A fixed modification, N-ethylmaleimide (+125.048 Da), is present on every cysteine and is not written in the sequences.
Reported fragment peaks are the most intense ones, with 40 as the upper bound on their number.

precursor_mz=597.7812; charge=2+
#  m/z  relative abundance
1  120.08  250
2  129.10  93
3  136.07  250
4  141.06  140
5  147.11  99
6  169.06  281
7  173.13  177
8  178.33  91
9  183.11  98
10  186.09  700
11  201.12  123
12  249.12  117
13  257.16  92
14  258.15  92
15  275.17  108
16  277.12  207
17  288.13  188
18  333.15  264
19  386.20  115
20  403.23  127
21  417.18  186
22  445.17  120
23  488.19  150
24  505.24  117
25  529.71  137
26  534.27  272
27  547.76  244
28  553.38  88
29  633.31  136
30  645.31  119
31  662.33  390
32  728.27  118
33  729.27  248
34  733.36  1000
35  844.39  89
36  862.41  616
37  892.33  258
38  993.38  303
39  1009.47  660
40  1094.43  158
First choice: ANFEAQMQQK [high]
Modifications: none
Molecular formula: C50H79N15O17S
Theoretical neutral mass: 1193.5499 Da
Share of listed intensity explained: 66%
Bonds covered: 8 of 9
Order taken from the database: A1-N2
Fragment assignments: [(147.11, "y1+"), (275.17, "y2+"), (403.23, "y3+"), (534.27, "y4+"), (662.33, "y5+"), (733.36, "y6+"), (862.41, "y7+"), (1009.47, "y8+"), (505.24, "y8++"), (186.09, "b2+"), (333.15, "b3+"), (129.10, "y1-H2O+"), (257.16, "y2-H2O+"), (258.15, "y2-NH3+"), (386.20, "y3-NH3+"), (645.31, "y5-NH3+"), (844.39, "y7-H2O+"), (169.06, "b2-NH3+"), (445.17, "b4-NH3+"), (249.12, "int. FE-CO"), (277.12, "int. FE"), (120.08, "immonium F")]

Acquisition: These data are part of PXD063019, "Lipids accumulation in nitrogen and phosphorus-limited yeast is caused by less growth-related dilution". Species in the dataset: Yarrowia lipolytica and Rhodotorula toruloides. The protease used was trypsin. The experiment used HCD for fragmentation.